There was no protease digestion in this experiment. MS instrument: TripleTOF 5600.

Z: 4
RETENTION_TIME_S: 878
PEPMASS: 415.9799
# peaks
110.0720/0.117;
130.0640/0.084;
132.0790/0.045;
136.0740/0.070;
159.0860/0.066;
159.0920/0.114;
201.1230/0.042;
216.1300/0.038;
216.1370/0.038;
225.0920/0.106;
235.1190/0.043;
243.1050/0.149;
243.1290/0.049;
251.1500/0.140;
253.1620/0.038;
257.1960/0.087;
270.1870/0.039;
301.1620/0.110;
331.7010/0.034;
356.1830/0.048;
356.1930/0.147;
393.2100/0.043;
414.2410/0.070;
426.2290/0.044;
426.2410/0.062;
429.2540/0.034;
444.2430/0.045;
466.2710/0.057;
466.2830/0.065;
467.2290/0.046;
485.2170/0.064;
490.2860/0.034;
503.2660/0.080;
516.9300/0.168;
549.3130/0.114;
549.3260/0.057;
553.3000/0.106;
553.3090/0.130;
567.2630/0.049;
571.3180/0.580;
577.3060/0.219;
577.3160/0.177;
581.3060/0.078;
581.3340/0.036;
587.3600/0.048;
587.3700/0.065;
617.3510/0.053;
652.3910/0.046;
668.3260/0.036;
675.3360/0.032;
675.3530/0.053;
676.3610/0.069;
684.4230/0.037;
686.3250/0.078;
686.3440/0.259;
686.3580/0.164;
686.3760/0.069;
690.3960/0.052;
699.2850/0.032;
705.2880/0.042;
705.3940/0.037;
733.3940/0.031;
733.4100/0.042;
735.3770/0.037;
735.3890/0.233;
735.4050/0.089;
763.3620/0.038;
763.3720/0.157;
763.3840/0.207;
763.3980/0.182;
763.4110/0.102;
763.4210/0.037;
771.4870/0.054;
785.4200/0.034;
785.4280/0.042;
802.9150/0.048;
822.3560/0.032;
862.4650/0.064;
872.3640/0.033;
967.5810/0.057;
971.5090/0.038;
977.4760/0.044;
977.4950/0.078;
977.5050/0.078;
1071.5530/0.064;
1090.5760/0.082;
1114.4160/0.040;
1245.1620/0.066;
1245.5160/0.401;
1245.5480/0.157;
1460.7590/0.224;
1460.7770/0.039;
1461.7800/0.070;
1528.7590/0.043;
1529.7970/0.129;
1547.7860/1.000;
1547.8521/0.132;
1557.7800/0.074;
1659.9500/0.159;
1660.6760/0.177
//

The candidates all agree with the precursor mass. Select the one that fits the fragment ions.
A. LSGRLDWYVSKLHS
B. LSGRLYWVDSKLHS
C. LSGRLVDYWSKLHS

B = LSGRLYWVDSKLHS.

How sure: 99%
What each peak is: 243.1050 y2, 356.1930 y3, 571.3180 y5, 686.3440 y6, 785.4200 y7, 393.2100 y7 2+, 971.5090 y8, 1460.7590 y12, 1547.7860 y13, 201.1230 b2, 414.2410 b4, 690.3960 b6, 1090.5760 b9, 225.0920 y2-H2O, 466.2830 y4-H2O, 553.3090 y5-H2O, 668.3260 y6-H2O, 1529.7970 y13-H2O, 301.1620 int SGR, 444.2430 int DSKL, 466.2710 int SKLH, 110.0720 imm(H), 136.0740 imm(Y), 159.0920 imm(W), 1461.7800 y12 M+1